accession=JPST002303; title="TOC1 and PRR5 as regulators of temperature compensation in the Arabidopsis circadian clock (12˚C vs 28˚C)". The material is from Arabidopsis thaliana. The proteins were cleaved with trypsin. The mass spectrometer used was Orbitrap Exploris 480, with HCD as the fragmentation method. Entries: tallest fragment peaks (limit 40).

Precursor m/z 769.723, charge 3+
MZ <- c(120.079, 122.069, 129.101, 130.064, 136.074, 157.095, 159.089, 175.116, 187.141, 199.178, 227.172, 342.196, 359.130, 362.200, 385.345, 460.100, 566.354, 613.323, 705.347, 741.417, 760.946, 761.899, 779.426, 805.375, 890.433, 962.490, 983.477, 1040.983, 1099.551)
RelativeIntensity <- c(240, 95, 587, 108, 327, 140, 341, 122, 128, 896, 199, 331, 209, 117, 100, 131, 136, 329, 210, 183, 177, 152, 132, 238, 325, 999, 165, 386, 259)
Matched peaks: [(962.490, "y8"), (199.178, "a2"), (1040.983, "y17²⁺"), (159.089, "imm. W"), (342.196, "b3"), (136.074, "imm. Y"), (890.433, "y15²⁺"), (1099.551, "y9"), (120.079, "imm. F"), (805.375, "y13²⁺"), (705.347, "y11²⁺"), (359.130, "internal DWG"), (227.172, "b2"), (983.477, "y16²⁺"), (175.116, "y1")]
Shortlist:
1) LIDWGLAEFYHPGKEYNVR - 90%
Modifications: none
Molecular formula: C109H155N27O29
Calculated monoisotopic mass: 2306.1484 Da
Share of listed intensity explained: 68%
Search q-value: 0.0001